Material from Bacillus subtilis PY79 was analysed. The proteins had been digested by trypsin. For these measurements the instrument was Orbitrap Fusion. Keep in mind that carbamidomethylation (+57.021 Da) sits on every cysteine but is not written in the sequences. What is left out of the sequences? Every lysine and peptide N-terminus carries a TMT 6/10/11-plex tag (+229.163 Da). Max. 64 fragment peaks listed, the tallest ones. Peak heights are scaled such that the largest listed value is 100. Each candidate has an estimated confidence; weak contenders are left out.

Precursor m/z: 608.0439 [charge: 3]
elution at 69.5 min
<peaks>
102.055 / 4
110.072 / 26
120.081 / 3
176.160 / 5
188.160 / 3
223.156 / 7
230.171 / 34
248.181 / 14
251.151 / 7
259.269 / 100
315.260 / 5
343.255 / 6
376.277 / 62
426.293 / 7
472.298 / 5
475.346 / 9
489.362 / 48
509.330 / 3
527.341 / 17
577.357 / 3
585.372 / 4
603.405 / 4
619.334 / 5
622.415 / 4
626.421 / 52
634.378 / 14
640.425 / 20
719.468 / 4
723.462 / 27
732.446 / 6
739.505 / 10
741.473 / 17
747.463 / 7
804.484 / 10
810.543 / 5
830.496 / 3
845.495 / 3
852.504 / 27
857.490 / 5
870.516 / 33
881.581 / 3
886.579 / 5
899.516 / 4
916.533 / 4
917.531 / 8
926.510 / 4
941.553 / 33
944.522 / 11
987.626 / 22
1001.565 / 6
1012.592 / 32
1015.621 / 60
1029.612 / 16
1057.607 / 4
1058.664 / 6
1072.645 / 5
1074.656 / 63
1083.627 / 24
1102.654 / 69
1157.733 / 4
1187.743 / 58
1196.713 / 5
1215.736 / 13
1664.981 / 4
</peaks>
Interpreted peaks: y1 +K (376.277); y2 +I (489.362); y3 +H (626.421); y4 +L (739.505); y5 +A (810.543); y6 +A (881.581); b2 +PV (426.293); b3 +T (527.341); b4 +I (640.425); b5 +T (741.473); b6 +E (870.516); b7 +A (941.553); b8 +A (1012.592); b9 +A (1083.627); b10 +L (1196.713); b3-H2O (509.330); b4-H2O (622.415); b5-H2O (723.462); b6-H2O (852.504); internal-LH-CO (223.156); internal-LH (251.151); E immonium (102.055); H immonium (110.072); tag ion (230.171)
Sequence: PVTITEAAALHIK
Chance of being right: 0.99
Mods: only the fixed ones
Precursor mass error: -1.7 ppm
Intensity explained: 47%
Bonds covered: 11 of 12
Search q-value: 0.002
From protein: Uncharacterized protein SufA (sufA, O32113)
Location: 4-16
Neutral mass: 1821.110 Da
Stretches of unproven order: P1-V2